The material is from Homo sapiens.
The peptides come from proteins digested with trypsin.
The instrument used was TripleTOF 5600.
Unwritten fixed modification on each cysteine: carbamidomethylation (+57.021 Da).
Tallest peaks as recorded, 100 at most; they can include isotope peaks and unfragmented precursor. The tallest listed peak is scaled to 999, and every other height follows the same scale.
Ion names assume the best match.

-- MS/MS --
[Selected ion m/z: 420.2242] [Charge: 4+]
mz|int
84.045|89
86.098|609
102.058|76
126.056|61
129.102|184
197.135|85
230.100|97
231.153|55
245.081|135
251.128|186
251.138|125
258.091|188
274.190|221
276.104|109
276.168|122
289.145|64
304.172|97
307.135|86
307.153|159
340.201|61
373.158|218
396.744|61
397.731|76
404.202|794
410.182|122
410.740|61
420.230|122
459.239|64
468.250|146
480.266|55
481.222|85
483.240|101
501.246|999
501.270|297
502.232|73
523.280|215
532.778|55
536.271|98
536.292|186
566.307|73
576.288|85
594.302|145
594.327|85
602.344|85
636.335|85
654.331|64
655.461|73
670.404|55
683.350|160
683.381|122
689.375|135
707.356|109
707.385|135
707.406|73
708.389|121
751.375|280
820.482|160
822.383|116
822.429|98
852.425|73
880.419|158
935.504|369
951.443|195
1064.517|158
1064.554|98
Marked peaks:
- y4, 501.246
- y3, 404.202
- imm L/I, 86.098
- b9, 935.504
- PC internal, 258.091
- y4 2+, 251.128
- y1-H2O, 129.102
- b8, 820.482
- b9 2+, 468.250
- b6, 594.302
- b7, 707.385
- b7-H2O, 689.375
- TGHN internal, 410.182
- b7 isotope, 708.389
- y4-H2O, 483.240
- b10, 1064.554
- imm E-H2O, 84.045
- b6-H2O, 576.288
- a6, 566.307
- b6-NH3 2+, 289.145
- b9-H2O 2+, 459.239
- b8 2+, 410.740
- b5, 480.266
- b10 2+, 532.778
Rank 1: IATGHNIIDELPPCK
Estimated probability: 99%
Modified residues: only the fixed ones | Molecular formula: C73H120N20O23S | Measured neutral mass: 1676.868 Da